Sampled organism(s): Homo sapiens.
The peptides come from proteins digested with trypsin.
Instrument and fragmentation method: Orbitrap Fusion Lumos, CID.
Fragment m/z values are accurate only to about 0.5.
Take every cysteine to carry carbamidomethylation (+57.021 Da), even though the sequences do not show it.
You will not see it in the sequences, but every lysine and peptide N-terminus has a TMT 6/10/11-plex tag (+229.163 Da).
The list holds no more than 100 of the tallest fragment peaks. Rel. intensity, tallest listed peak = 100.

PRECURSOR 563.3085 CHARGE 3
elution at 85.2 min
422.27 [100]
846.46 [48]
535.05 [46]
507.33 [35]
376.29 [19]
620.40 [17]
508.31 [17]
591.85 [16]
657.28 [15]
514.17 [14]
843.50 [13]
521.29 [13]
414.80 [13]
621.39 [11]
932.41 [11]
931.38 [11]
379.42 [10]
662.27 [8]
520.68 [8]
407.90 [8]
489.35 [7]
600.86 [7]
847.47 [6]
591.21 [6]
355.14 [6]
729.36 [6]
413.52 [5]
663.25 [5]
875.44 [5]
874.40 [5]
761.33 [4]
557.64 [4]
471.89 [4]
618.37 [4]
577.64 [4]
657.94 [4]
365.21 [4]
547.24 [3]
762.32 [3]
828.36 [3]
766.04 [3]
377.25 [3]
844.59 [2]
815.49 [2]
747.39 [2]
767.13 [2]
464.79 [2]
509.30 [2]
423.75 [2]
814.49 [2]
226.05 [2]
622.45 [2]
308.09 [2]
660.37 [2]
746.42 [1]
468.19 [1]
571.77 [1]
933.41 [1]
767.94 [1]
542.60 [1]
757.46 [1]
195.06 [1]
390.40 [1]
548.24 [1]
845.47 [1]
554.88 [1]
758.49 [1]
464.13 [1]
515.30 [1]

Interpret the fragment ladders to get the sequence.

The precursor at m/z 563.3085 with charge 3+ has a neutral mass of 1686.904 Da.

The y ions, taken from the C-terminus, build up from water plus a proton (19.018):
y1 376.29: +357.27 = K(+229.16)
y2 507.33: +131.04 = M
y3 620.40: +113.07 = L/I
y5 814.49: +194.09 = possibly G + H, or P + P
Going from the last y ion to the whole peptide (MH+): 873.42 = an unresolved gap

b series from the N-terminal end, starting value H+ (1.007):
b ion 547.24: +546.23 = possibly M + W, after taking off the terminal +229.16
b ion 662.27: +115.03 = D
b ion 761.33: +99.06 = V
b ion 874.40: +113.07 = L/I
b ion 931.38: +56.98 = G

Joining the ladders at b 931.38 and y 620.40: 137.14 = H

These singly charged ions give only part of the sequence: <gap 546.23>DVLGHLMK. I and L are not distinguished.

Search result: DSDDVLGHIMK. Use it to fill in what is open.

546.23: [TMT6plex]-DSD, 546.249 by calculation
Its calculated mass is 1686.902 Da, and the precursor gives 1686.904.

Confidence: 0.99
Assigned peaks: y1 = 376.29 | y1 isotope = 377.25 | y4++ = 379.42 | y5++ = 407.90 | y2-H2O = 489.35 | y2 = 507.33 | y7++ = 514.17 | b8++ = 535.05 | b3 = 547.24 | b3 isotope = 548.24 | b9++ = 591.21 | y3 = 620.40 | b10++ = 657.28 | b4 = 662.27 | b5 = 761.33 | y5 = 814.49 | b6 = 874.40 | b7 = 931.38